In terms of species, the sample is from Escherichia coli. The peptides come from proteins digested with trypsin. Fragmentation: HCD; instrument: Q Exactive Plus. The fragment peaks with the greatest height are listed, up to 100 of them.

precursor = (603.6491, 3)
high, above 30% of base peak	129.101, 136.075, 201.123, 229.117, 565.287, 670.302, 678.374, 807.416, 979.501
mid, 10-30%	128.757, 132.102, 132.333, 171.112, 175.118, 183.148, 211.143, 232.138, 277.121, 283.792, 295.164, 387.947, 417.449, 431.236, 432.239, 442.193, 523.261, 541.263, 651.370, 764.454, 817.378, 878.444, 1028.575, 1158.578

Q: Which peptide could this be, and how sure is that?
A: TPGGEVEFEVIKVEYL, confident, 99%

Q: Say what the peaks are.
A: y1 132.10 | immonium Y 136.08 | a2 171.11 | y2 295.16 | b5 442.19 | b6 541.26 | y5 651.37 | b7 670.30 | y6 764.45 | b8 817.38 | b11 1158.58

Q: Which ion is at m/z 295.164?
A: m/z 295.164 is assigned as y2, that is, the last 2 residues (YL), charge 1+.

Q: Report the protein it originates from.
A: Transcription elongation factor GreA (greA, P0A6W7), residues 143 to 158.

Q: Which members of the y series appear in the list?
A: y1, y2, y5 and y6.